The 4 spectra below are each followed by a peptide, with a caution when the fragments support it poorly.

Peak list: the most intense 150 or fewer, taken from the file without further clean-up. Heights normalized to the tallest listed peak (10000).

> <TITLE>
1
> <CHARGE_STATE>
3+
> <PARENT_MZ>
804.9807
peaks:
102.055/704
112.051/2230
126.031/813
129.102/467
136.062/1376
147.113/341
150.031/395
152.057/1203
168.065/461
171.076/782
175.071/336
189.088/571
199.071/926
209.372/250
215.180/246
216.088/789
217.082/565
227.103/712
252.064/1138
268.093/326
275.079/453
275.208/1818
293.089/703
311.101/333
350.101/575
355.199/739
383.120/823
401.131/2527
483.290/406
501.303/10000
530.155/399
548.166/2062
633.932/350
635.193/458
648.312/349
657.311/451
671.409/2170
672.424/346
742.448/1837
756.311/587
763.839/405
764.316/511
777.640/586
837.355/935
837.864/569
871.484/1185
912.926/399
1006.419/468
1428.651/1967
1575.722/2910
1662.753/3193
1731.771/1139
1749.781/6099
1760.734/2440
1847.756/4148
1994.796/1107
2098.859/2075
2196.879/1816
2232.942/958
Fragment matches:
mz,ion
102.055,a1
129.102,y1-H2O
147.113,y1
175.071,internal-SS
189.088,a2
199.071,b2-H2O
217.082,b2
227.103,internal-PE
275.208,y2
350.101,internal-SDM(+15.99)
355.199,internal-PEK
401.131,b4-H2O
483.290,y4-H2O
501.303,y4
548.166,b5-H2O
635.193,b6-H2O
657.311,y12-H3PO4 2+
671.409,y6
742.448,y7
837.355,y14 2+
871.484,y8
1006.419,y18-H3PO4 2+
1428.651,y13-H3PO4
1575.722,y14-H3PO4
1662.753,y15-H3PO4
1749.781,y16-H3PO4
1760.734,y15
1847.756,y16
1994.796,y17
2098.859,y19-H3PO4
2196.879,y19
Hits:
#1 ESSDM(+15.99)SSFDES(+79.97)DEEAGIPEKK [near certain]
Bond coverage: 11 of 20 | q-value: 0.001 | From protein: ADP-ribosylation factor-like protein 3 (A0A913XFU2) | Measured neutral mass: 2411.920 Da

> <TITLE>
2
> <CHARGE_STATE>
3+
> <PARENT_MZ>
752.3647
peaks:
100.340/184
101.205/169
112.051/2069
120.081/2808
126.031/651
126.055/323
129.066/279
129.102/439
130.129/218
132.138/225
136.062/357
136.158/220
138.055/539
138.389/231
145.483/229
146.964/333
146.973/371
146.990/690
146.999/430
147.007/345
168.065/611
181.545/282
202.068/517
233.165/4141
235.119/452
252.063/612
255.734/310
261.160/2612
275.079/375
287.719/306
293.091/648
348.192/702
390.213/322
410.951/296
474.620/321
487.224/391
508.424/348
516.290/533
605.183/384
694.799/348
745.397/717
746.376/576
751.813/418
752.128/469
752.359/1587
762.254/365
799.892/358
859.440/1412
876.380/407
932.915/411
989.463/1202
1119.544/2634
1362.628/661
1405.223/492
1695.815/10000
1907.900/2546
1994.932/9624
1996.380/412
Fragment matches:
mz,ion
120.081,Imm-F
233.165,a2
235.119,internal-PH
261.160,b2
348.192,b3
516.290,y4
745.397,y6
799.892,y13 2+
859.440,y7
989.463,y17-NH3 2+
1119.544,y9
1362.628,y11
1695.815,y14
1907.900,y16
1994.932,y17
Hits:
#1 FLSPDPHVQDPYNTQNLNR [very likely]
Bond coverage: 9 of 18 | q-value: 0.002 | Measured neutral mass: 2254.072 Da

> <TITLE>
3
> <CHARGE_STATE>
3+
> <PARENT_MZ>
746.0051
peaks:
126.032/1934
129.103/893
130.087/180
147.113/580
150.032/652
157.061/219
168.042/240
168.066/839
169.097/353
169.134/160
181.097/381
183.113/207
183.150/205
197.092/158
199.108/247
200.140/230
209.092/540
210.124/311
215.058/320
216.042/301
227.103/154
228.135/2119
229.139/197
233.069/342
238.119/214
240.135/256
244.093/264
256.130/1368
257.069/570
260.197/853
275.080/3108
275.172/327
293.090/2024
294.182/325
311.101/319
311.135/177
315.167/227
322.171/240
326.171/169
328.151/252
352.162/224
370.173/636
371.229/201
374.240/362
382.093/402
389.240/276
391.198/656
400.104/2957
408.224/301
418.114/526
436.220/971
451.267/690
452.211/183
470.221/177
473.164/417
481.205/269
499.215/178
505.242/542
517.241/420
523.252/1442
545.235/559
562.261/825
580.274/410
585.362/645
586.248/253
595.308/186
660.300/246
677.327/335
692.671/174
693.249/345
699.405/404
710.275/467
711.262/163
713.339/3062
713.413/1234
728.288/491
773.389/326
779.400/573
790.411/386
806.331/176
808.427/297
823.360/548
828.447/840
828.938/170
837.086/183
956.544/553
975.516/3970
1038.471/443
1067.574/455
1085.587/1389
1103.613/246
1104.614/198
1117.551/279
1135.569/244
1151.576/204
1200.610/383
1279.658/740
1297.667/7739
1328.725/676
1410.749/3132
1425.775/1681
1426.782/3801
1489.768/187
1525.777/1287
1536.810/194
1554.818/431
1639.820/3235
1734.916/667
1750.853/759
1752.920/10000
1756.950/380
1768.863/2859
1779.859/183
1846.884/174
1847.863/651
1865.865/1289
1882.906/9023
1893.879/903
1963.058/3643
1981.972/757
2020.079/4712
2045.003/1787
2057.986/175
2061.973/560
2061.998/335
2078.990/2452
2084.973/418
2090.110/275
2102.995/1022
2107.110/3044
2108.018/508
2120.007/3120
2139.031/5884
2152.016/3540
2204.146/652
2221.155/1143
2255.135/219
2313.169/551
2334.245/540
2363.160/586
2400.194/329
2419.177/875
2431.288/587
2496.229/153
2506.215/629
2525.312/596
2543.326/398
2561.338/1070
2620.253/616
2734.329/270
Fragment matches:
mz,ion
129.103,y1-H2O
130.087,y1-NH3
147.113,y1
157.061,b2-H3PO4
256.130,b3-H3PO4
260.197,y2
326.171,internal-DLP
370.173,b4-H3PO4
371.229,y3-H2O
389.240,y3
473.164,internal-NEND
499.215,b5-H3PO4
585.362,y5
699.405,y6
728.288,b7-H3PO4
828.447,y7
956.544,y8
1067.574,y9-H2O
1085.587,y9
1200.610,y10
1279.658,y11-H2O
1297.667,y11
1410.749,y12
1525.777,y13
1639.820,y14
1750.853,y15-H2O
1768.863,y15
1865.865,y16-NH3
1882.906,y16
1981.972,y17
Hits:
#1 S(+79.97)SVNENDLPDEKENPVELK [likely]
#2 SS(+79.97)VNENDLPDEKENPVELK [long shot]
The doubt is over which residue is modified.
From protein: SEC7 domain-containing protein (A0A913X1W0) | Measured neutral mass: 2234.993 Da

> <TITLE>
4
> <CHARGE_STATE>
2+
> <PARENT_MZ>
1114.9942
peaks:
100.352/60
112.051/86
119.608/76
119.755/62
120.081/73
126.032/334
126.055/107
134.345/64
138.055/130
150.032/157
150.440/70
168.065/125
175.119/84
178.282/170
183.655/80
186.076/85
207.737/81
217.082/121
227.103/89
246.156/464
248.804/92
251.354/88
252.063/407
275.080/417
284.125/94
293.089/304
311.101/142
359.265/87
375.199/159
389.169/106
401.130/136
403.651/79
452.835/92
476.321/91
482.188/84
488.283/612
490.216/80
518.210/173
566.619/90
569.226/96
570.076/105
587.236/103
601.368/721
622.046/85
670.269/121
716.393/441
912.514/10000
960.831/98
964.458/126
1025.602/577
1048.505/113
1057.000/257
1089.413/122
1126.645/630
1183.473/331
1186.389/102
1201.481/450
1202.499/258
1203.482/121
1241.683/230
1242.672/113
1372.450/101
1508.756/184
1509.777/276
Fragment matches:
mz,ion
175.119,y1
217.082,internal-SE
246.156,y2
284.125,b3-H2O
375.199,y3
389.169,b4
488.283,y4
490.216,a5
518.210,b5
587.236,b6-H3PO4
601.368,y5
716.393,y6
912.514,y8
1025.602,y9
1126.645,y10
1186.389,b11-H2O
1241.683,y11
Hits:
#1 VSDSES(+79.97)TSDDTIPVDILEAR [toss-up]
#2 VSDSESTS(+79.97)DDTIPVDILEAR [long shot]
#3 VSDSEST(+79.97)SDDTIPVDILEAR [long shot]
The doubt is over which residue is modified.
From protein: Epidermal growth factor receptor kinase substrate 8 (A0A913XRS8) | Measured neutral mass: 2227.974 Da

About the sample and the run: The sample derives from Exaiptasia diaphana. Phosphoproteomics of the sea anemone Aiptasia comparing aposymbiotic (symbiont-free) and symbiotic anemones. Cleavage enzyme: trypsin. Fragment m/z values are singly charged equivalents where a charge could be assigned, and as recorded otherwise.